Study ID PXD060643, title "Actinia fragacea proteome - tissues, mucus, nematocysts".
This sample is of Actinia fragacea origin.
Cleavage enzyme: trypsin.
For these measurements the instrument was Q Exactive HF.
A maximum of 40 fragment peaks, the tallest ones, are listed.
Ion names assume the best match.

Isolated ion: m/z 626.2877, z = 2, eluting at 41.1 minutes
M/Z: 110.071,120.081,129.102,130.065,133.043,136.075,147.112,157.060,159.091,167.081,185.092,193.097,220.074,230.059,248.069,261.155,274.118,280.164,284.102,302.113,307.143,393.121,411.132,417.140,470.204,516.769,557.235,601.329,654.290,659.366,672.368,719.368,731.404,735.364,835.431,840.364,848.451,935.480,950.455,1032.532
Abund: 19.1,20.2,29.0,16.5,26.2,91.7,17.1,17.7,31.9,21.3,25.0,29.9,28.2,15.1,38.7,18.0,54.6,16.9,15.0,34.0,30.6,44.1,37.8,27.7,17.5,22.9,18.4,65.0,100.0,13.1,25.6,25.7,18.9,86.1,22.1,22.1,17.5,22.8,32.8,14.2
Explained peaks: [(147.11, "y1 +K"), (261.16, "y2 +N"), (601.33, "y6"), (672.37, "y7 +A"), (835.43, "y8 +Y"), (950.46, "y9 +D"), (302.11, "b2 +DW"), (417.14, "b3 +D"), (129.10, "y1-H2O"), (284.10, "b2-H2O"), (274.12, "a2"), (136.08, "Imm-Y"), (159.09, "Imm-W")]
Hits: {"DWDYAPSGVNK": 0.99}
Elemental formula: C56H78N14O19; Calculated monoisotopic mass: 1250.5568 Da; Backbone bonds with an ion: 6 of 10; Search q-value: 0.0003; Protein: Hephaestin-like protein isoform X1 (LOC116308768, A0A6P8J5W3); Measured neutral mass: 1250.561 Da; Residues whose order the peaks leave open: D1-W2, P6-V9
Likely interfering peptide: GYPSLPEYQAK/2 at m/z 626.81, with y6 735.36, y7 848.45, y8 935.48, y9 1032.53